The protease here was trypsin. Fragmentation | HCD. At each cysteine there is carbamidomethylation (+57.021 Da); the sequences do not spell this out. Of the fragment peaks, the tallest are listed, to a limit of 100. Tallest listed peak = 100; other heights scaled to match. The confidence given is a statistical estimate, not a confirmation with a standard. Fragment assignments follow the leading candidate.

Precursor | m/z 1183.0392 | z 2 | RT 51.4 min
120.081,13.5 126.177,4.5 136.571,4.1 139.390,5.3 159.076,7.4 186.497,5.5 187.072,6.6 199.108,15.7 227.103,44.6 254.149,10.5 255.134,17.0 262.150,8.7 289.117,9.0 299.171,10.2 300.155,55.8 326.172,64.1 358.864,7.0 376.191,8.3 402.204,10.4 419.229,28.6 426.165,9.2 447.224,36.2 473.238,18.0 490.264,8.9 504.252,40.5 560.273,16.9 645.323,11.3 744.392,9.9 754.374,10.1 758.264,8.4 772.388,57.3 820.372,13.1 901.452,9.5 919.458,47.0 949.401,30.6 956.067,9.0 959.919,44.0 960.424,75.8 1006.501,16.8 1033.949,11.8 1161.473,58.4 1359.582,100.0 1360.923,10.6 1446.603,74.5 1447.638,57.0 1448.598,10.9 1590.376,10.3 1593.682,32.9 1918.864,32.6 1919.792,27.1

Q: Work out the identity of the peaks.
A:
262.150 y2
376.191 y3
504.252 y4
949.401 y8
1161.473 y10
1359.582 y12
1446.603 y13
1593.682 y14
1918.864 y17
959.919 y17++
187.072 b2
300.155 b3
447.224 b4
772.388 b7
919.458 b8
1006.501 b9
754.374 b7-H2O
901.452 b8-H2O
159.076 a2
419.229 a4
744.392 a7
199.108 int PT
227.103 int PE
326.172 int PEV
473.238 int FPEV
560.273 int PEVFS
120.081 imm(F)
960.424 y17++ 13C

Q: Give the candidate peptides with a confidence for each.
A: N[+0.9840]ALFPEVFSPTPDENSDQNSR (prob. 99%)

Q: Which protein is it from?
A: Mitotic interactor and substrate of PLK1 (MISP, Q8IVT2), residues 567 to 587.

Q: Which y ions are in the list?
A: y2, y3, y4, y8, y10, y12, y13, y14 and y17.

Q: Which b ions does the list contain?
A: b2, b3, b4, b7, b8 and b9.